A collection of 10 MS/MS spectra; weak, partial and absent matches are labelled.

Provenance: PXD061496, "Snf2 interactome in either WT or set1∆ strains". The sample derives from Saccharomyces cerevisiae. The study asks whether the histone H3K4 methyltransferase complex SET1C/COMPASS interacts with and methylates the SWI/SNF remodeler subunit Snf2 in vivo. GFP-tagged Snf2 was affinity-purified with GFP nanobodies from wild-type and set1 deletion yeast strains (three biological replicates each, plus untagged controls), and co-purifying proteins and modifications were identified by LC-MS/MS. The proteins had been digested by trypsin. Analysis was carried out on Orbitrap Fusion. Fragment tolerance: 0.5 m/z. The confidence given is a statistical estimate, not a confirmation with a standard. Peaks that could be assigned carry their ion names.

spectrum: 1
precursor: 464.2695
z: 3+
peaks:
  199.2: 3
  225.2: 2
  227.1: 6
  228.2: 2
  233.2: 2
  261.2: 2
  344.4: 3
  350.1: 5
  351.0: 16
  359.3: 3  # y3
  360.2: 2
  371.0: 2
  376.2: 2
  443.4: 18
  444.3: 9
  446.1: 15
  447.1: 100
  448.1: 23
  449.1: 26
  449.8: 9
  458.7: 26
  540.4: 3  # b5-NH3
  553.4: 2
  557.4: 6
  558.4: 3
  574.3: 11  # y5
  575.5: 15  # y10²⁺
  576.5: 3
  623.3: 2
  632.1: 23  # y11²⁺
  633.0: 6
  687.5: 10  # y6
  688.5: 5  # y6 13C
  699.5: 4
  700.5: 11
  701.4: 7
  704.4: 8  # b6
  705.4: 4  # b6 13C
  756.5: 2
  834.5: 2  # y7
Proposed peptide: KLSDIFLSKPS[Formyl]K (more likely than not) or KLSDIFLS[Formyl]KPSK (less likely)
The peaks do not settle the modification site.

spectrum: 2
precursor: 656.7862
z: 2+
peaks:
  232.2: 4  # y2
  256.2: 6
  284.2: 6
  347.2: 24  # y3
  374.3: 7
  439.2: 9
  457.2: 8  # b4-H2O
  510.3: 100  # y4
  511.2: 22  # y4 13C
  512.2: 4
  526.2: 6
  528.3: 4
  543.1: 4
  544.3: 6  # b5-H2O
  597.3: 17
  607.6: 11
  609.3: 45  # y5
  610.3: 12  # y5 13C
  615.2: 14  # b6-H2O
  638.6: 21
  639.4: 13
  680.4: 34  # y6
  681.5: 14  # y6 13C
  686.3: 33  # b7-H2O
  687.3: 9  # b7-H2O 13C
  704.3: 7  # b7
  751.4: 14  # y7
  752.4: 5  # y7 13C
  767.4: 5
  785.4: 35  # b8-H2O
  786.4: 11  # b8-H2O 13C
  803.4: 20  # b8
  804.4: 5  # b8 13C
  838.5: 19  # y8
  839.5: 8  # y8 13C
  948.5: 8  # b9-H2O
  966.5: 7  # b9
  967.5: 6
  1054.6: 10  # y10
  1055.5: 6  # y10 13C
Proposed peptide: EESESAAVYN[Deamidated]GR (almost certain)
Bond coverage: 8 of 11 | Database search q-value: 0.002

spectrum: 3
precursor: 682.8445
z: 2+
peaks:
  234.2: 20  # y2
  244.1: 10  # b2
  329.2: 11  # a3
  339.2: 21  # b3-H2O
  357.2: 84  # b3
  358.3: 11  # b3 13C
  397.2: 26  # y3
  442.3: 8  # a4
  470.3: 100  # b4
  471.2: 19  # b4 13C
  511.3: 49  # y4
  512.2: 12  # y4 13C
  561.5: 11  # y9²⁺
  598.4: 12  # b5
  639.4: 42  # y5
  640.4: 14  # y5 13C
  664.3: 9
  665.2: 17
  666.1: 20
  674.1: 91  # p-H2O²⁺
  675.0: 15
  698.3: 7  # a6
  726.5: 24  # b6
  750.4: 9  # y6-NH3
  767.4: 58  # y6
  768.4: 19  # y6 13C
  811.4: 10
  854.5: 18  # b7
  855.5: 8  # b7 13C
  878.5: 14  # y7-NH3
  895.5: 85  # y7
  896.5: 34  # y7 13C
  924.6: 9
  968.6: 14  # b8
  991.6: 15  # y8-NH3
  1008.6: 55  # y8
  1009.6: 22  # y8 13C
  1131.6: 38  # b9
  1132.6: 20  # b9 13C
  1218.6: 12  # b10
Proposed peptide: [Formyl]-NTLLQQQNYSK (highly likely)
Bond coverage: 9 of 10

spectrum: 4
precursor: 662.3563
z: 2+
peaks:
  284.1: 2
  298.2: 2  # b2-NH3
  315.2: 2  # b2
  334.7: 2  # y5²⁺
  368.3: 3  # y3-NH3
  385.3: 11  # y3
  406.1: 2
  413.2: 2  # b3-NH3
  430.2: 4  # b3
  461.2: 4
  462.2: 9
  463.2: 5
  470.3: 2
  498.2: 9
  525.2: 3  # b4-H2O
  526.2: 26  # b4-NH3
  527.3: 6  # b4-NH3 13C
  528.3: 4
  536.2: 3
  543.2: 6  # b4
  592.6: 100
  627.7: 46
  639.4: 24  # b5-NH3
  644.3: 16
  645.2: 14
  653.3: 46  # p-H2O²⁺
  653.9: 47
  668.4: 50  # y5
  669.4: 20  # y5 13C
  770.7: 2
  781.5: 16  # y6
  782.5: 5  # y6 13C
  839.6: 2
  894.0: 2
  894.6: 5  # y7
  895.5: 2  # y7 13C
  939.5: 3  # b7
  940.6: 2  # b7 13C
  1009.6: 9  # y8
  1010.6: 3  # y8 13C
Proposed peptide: QWDLLPE[Carbamidomethyl]PIR (more likely than not)

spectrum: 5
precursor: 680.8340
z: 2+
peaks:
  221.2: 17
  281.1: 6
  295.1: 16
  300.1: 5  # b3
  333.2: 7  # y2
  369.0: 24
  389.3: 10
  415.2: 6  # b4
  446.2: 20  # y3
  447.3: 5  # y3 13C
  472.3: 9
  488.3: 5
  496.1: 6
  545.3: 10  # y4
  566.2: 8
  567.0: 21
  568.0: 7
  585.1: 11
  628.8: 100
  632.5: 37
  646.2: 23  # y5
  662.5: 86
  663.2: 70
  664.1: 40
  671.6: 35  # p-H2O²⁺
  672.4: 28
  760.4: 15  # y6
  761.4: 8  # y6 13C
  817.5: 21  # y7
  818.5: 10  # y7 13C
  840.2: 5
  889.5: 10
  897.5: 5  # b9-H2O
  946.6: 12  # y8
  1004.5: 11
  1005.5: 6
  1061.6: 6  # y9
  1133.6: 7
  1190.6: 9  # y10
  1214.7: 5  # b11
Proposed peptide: LGEDEGNTVLE[Carbamidomethyl]K (highly likely)
Bond coverage: 10 of 11 | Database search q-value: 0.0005

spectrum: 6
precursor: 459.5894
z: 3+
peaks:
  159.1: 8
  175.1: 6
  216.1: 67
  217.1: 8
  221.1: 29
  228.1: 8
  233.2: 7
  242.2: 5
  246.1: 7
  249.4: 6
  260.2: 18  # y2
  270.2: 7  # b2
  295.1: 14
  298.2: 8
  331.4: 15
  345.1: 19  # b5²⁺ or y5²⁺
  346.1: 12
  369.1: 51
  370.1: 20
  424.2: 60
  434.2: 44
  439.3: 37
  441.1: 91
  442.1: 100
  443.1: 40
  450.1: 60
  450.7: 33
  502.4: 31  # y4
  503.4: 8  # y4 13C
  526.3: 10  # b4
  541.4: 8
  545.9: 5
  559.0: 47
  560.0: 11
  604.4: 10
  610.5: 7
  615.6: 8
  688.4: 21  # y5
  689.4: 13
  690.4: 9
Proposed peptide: LRQQYE[Carbamidomethyl]IELK (about even) or LRQQYEIE[Carbamidomethyl]LK (less likely)
The peaks do not settle the modification site.

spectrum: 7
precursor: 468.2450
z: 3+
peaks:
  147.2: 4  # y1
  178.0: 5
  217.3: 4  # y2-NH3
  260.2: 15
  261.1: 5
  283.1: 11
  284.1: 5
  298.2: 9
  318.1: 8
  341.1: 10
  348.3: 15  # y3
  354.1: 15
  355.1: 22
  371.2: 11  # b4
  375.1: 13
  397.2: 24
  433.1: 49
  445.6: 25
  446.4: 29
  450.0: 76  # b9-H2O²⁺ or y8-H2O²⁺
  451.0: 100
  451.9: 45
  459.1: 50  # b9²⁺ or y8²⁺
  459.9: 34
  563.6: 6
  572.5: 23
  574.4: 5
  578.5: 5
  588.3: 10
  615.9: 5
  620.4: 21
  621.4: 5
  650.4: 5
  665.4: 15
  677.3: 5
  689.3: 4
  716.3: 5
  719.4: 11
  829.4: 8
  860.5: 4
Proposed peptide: SAVINSEKSHNSK via the M+2 peak (highly likely)
Bond coverage: 3 of 12

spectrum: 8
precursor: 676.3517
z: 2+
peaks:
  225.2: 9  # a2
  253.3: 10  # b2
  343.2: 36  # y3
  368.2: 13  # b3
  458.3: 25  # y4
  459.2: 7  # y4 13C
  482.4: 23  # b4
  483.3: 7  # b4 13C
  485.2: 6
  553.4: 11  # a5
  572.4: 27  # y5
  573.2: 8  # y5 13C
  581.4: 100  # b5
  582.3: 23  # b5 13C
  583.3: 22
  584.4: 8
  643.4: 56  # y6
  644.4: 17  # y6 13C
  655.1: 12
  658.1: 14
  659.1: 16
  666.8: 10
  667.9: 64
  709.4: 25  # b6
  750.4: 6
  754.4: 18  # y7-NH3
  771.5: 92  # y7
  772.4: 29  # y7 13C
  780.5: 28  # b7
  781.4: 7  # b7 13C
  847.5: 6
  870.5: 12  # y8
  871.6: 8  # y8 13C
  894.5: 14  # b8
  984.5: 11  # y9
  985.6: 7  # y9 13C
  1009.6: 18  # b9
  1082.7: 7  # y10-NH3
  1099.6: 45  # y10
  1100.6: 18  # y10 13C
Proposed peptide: [Delta:H(2)C(2)]-LLDNVQANDPAR (highly likely)
Bond coverage: 8 of 11 | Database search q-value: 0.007

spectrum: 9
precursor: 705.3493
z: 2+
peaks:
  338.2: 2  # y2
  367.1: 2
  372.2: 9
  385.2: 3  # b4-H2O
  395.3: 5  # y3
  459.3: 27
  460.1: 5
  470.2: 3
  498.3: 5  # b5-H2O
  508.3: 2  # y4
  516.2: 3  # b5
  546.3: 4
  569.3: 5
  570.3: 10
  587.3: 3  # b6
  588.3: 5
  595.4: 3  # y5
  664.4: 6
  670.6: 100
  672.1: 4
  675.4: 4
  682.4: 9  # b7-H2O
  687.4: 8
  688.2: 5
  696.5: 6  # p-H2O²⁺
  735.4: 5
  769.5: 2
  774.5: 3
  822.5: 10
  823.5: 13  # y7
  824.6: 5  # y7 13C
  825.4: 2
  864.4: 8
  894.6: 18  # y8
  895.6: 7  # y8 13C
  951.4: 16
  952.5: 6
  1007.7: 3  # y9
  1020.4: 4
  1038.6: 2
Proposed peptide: EGSEIAIS[Formyl]SLGYR (about even) or EGSEIAISS[Formyl]LGYR (less likely)
The peaks do not settle the modification site.

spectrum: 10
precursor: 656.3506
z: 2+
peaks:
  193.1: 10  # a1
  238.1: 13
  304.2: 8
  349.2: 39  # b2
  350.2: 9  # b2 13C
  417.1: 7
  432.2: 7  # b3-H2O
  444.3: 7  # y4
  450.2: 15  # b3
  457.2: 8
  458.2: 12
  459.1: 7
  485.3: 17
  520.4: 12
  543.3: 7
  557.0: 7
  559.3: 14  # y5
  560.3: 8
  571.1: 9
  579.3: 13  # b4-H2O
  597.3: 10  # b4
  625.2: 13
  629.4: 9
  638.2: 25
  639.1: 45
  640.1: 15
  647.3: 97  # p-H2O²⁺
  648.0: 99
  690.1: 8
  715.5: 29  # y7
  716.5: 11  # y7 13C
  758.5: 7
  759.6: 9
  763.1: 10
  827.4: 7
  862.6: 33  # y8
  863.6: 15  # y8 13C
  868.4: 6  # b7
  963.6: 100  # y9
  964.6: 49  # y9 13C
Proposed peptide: [Carbamidomethyl]-YQTFGVDILAK (more likely than not)